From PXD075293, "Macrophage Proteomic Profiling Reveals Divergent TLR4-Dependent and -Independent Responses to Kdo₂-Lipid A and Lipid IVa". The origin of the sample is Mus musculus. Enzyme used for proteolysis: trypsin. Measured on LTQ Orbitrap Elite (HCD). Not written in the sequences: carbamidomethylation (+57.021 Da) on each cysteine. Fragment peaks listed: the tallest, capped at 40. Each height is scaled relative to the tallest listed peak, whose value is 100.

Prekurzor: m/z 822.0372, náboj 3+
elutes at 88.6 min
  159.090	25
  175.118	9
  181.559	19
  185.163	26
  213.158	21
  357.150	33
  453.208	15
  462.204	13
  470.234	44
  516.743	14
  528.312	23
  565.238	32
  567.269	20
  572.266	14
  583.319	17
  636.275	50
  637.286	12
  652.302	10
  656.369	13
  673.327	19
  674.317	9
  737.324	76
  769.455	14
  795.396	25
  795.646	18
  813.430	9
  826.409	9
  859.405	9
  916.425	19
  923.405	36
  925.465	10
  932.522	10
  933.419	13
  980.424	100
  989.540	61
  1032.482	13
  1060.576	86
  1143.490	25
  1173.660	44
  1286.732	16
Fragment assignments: y1 (175.12), y4 (565.24), y5 (636.28), y6 (737.32), y7 (923.41), y7(2+) (462.20), y8 (980.42), y9 (1143.49), b2 (213.16), b8 (933.42), b9 (1032.48), y6-CH4SO (673.33), y7-CH4SO (859.41), y8-CH4SO (916.43), a2 (185.16), imm W (159.09)
Proposed peptide: LVSSP(ox)CCIVTSTYGWTANM(ox)ER - leaning, 70%
Precursor neutral mass: 2463.090 Da